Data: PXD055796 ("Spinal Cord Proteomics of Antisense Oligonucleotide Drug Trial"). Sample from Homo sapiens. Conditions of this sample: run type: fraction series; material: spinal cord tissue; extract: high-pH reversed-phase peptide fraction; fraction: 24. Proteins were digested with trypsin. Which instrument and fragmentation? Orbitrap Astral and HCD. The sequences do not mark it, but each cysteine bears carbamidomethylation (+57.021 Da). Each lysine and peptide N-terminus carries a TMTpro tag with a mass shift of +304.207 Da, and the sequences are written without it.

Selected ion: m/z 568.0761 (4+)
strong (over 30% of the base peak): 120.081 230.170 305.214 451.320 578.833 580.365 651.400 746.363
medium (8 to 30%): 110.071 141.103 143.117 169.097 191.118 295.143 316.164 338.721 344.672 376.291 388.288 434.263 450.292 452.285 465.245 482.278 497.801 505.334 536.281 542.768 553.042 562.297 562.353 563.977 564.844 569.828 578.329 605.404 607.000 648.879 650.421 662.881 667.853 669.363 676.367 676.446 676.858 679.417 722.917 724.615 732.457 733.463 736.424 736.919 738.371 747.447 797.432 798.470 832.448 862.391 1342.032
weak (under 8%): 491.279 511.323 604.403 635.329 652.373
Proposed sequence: CATSKPAFFAEK
How sure: near certain
Competing matches: none found
Molecular formula: C85[13C]21H168N18[15N]6O27S; Explained intensity: 42%; Cleavages seen: 8 of 11; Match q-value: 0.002; Taxon: Homo sapiens; Precursor neutral mass: 2268.275 Da
Peak labels: 120.081 is Imm-F | 305.214 is cleaved tag | 316.164 is int. PAF | 451.320 is y1 | 465.245 is b1 | 536.281 is b2 | 562.353 is y2-H2O | 569.828 is b5-H2O^2 | 578.833 is b5^2 | 580.365 is y2 | 651.400 is y3 | 662.881 is b7^2 | 798.470 is y4